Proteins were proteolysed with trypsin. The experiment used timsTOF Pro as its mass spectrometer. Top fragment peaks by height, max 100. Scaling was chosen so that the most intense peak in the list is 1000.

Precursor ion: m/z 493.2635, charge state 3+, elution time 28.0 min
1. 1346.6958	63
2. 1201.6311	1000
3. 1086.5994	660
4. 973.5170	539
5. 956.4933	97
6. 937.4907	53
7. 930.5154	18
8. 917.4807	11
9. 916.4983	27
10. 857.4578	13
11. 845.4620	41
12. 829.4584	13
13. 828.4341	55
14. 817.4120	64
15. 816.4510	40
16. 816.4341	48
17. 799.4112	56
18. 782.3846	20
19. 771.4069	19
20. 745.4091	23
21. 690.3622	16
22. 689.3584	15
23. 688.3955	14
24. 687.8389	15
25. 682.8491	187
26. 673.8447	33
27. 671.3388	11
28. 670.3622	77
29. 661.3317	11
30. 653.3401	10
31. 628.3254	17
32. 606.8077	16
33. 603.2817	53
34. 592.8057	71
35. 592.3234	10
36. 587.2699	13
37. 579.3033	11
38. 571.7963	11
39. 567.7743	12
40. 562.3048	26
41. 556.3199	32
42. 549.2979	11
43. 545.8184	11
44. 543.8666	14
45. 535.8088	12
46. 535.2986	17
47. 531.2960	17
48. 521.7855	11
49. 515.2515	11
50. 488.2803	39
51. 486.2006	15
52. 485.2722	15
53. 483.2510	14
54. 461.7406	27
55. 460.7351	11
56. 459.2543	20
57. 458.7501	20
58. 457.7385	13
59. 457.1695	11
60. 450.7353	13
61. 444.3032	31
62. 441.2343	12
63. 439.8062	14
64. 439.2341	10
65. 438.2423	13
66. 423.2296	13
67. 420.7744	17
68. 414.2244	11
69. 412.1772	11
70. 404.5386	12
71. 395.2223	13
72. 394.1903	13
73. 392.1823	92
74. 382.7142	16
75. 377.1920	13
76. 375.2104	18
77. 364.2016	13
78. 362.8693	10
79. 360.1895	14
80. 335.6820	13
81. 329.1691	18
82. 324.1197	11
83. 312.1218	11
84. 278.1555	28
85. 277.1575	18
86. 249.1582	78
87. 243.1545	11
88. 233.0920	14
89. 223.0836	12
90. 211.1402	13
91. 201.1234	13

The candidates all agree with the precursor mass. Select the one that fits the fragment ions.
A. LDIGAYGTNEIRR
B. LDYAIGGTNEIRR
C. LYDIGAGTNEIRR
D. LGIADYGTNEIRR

LYDIGAGTNEIRR, choice C. Counting the matched b and y ions gives 4 for A, 6 for B, 11 for C and 4 for D.

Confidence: 0.99
Ions assigned:
249.1582  a2
277.1575  b2
335.6820  y5-NH3^2
362.8693  y10^3
392.1823  b3
414.2244  y7-H2O^2
423.2296  y7^2
444.3032  y3
458.7501  y8^2
459.2543  y8^2+i
535.2986  y10-NH3^2
556.3199  y4-NH3
592.8057  y11-NH3^2
670.3622  y5-NH3
673.8447  y12-H2O^2
682.8491  y12^2
771.4069  y6-NH3
828.4341  y7-NH3
845.4620  y7
916.4983  y8
956.4933  y9-NH3
973.5170  y9
1086.5994  y10
1201.6311  y11
1346.6958  y12-H2O